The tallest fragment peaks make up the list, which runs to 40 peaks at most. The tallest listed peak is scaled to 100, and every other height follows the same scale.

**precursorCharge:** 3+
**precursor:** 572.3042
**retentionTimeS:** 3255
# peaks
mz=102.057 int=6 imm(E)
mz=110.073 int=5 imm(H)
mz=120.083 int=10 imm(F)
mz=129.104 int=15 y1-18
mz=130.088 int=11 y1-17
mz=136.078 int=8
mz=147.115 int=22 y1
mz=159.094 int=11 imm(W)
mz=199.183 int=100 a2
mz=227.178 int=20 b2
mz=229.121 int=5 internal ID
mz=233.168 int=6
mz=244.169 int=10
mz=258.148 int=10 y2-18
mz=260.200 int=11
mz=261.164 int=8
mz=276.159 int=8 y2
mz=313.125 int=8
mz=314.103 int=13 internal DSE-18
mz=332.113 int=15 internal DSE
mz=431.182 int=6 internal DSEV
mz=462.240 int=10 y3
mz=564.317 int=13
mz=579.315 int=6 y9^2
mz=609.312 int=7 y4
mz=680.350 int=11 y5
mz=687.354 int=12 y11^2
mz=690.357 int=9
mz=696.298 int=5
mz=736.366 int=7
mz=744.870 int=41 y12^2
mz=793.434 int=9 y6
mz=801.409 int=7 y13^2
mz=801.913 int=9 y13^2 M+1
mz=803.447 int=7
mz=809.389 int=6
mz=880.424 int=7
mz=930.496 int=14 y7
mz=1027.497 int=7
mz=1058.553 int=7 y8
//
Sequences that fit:
  LIDSEVQHLAFWEK (99%)
Chemical formula: C80H119N19O23
Precursor mass error: +10.6 ppm
Share of listed intensity explained: 78%
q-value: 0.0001
Protein: Lactoylglutathione lyase related lyase (C122C_0951, A0A9Q3SY66)
Position in protein: 92-105
Species: Leuconostoc gasicomitatum
Measured neutral mass: 1713.891 Da

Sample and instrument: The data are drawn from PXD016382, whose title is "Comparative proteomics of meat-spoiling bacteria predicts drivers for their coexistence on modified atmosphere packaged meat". Cleaved with trypsin. Mass spectrometer: Q Exactive HF-X. Fragmentation method: HCD.